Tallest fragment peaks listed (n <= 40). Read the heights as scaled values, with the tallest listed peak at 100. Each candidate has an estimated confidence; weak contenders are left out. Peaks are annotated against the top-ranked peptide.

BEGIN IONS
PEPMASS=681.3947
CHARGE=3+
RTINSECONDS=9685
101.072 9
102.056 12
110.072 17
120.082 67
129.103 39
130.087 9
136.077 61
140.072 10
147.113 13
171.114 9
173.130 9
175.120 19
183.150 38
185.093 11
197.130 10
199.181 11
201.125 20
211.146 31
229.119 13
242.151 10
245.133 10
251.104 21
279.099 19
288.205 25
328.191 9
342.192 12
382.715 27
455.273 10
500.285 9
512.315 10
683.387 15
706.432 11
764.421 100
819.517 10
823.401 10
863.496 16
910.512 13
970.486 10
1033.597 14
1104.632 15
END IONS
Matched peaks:
ion	m/z
y1+	175.120
y7+	764.421
y7++	382.715
y8+	863.496
y10+	1033.597
y11+	1104.632
b7-H2O+	706.432
a2+	129.103
int AGL	242.151
int LDV	328.191
int PIML	455.273
int PIMLLD	683.387
Imm-H	110.072
Likeliest peptide: GVPIMLLDVAGLVPNAHLGR
Confidence: 90%
Alternatives: none close
Precursor error: +5.7 ppm
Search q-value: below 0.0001
Protein: OBG-type G domain-containing protein (CAALFM_C109810WA, Q5APB9)
Observed mass: 2041.162 Da
Order taken from the database: G1-V9, G11-L12, P14-G19

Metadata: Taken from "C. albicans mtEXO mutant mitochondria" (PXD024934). Taxon: Candida albicans. Recorded for this sample: material: isolated mitochondria; extract: FASP trypsin digest. Peptides were produced with trypsin as the protease. Peptides were fragmented with HCD and the spectra were recorded on LTQ Orbitrap Elite.